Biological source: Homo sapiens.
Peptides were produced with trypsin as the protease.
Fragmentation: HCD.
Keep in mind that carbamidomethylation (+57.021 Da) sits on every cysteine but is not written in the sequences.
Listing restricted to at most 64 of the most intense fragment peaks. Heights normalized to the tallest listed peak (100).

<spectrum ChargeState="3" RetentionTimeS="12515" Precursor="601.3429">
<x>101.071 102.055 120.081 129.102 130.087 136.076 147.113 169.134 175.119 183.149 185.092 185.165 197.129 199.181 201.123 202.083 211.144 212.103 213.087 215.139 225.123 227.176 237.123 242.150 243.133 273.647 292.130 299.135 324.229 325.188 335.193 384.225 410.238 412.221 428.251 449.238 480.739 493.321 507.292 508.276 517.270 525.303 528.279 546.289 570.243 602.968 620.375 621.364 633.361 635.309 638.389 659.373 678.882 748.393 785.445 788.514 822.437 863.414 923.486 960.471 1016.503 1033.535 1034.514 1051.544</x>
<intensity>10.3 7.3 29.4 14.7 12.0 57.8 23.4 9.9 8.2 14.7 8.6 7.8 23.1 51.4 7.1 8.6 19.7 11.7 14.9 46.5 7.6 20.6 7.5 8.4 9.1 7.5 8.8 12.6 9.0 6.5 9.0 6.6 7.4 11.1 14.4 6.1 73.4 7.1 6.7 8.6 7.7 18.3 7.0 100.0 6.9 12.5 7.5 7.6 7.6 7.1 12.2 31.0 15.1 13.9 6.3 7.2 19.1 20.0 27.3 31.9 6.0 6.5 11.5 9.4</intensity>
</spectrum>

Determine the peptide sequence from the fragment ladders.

The precursor ion (m/z 601.3429, charge 3+) has a neutral mass of 1801.007 Da.

y series, read from the C-terminus, beginning at water plus a proton (19.018):
y1 147.113: +128.095 = K
y3 335.193: +188.080 = a gap consistent with G + M, or S + T
y4 449.238: +114.045 = N
y5 546.289: +97.051 = P
y6 659.373: +113.084 = L/I
y7 822.437: +163.064 = Y
y8 923.486: +101.049 = T
y9 1051.544: +128.058 = Q
Remaining mass between the last y ion and MH+: 750.47 = an open gap

Series: b; read from: N-terminus; start: a proton (1.007):
b2 227.176: +226.169 = a mass that would fit L/I + L/I
b4 428.251: +201.075 = a gap consistent with N + S
b5 525.303: +97.052 = P
b6 638.389: +113.086 = L/I

Between the cleavages of b 638.389 and y 1051.544, by the precursor mass: 113.09 = L/I

Combined: <226.169><201.075>PLLQTYLPN<188.080>K. These steps give only the mass of each gap. Leu and Ile weigh the same, so both are written L.

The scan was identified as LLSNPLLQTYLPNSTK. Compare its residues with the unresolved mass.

LL weighs 226.168, for the gap of 226.169.
SN weighs 201.075, for the gap of 201.075.
ST weighs 188.080, for the gap of 188.080.
Total: 1800.999 Da calculated, 1801.007 Da from the precursor.

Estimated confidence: secure, 99%
Assigned peaks:
147.113,y1
335.193,y3
449.238,y4
225.123,y4²⁺
546.289,y5
273.647,y5²⁺
659.373,y6
822.437,y7
923.486,y8
1051.544,y9
227.176,b2
428.251,b4
525.303,b5
638.389,b6
129.102,y1-H2O
130.087,y1-NH3
528.279,y5-H2O
1033.535,y9-H2O
1034.514,y9-NH3
517.270,y9-H2O²⁺
678.882,y12-H2O²⁺
410.238,b4-H2O
507.292,b5-H2O
508.276,b5-NH3
620.375,b6-H2O
621.364,b6-NH3
199.181,a2
183.149,int PL-CO
201.123,int LS
202.083,int SN
211.144,int PL
212.103,int NP
242.150,int LQ
299.135,int SNP
324.229,int PLL
325.188,int NPL
412.221,int LSNP
101.071,imm. Q
136.076,imm. Y